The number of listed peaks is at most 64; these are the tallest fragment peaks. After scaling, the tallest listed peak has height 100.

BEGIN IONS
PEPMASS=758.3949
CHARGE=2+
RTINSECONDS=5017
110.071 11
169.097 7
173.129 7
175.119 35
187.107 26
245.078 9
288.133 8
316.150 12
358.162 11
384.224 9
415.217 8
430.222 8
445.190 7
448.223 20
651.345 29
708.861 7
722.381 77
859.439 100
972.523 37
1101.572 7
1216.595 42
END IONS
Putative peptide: VSIDELHAYLAER, 0.99
Chemical formula: C67H106N18O22 | Monoisotopic mass: 1514.7729 Da | Precursor error: +1.5 ppm | Matched intensity: 91% | Bond coverage: 9 of 12 | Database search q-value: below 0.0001 | Precursor neutral mass: 1514.775 Da
Ions assigned: 110.07 immonium H; 169.10 b2-H2O; 175.12 y1; 187.11 b2; 245.08 DE internal; 316.15 SID internal; 358.16 IDE internal; 415.22 b4; 430.22 y7²⁺; 445.19 SIDE internal; 651.35 y5; 708.86 y12²⁺; 722.38 y6; 859.44 y7; 972.52 y8; 1101.57 y9; 1216.60 y10

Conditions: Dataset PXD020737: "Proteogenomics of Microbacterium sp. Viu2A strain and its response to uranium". Sample species: Microbacterium sp. Experimental condition: strain: Viu2A. Enzyme used for proteolysis: trypsin. The instrument was Q Exactive HF.